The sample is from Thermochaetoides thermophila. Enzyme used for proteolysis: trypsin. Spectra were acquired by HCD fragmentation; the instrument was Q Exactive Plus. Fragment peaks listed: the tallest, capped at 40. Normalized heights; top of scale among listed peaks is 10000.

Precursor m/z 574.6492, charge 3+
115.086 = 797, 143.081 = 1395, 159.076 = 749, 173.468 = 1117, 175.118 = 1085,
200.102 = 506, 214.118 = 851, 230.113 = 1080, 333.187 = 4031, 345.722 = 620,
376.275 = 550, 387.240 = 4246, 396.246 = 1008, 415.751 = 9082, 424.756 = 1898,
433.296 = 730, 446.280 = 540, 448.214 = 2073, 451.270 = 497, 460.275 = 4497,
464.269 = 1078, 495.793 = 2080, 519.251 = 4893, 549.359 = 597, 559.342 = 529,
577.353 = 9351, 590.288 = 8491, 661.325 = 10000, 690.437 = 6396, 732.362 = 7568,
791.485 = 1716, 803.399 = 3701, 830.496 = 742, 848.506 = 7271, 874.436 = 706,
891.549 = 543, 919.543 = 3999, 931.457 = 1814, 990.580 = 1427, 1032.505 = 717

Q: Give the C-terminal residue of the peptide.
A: The residue is arginine (R).

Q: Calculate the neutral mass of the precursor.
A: 1720.926 Da, obtained as 3 × (m/z − 1.00728).

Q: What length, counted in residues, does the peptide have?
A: Number of residues: 16.

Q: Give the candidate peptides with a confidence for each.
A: (+229.16)-FSLITGAAAAAADASR, very strong

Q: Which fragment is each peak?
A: 175.118 is y1, 333.187 is y3, 448.214 is y4, 519.251 is y5, 590.288 is y6, 661.325 is y7, 732.362 is y8, 803.399 is y9, 874.436 is y10, 931.457 is y11, 1032.505 is y12, 464.269 is b2, 577.353 is b3, 690.437 is b4, 791.485 is b5, 848.506 is b6, 919.543 is b7, 990.580 is b8, 559.342 is b3-H2O, 830.496 is b6-H2O, 549.359 is a3, 891.549 is a7, 115.086 is int(AA-CO), 143.081 is int(AA), 159.076 is int(TG), 200.102 is int(GAA), 214.118 is int(AAA), 230.113 is int(TGA)

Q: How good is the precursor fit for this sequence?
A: Theoretical m/z = 574.6510, thus error = -3.1 ppm.

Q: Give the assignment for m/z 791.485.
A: The peak at m/z 791.485 belongs to b5, i.e. the first 5 residues (FSLIT), charge 1+.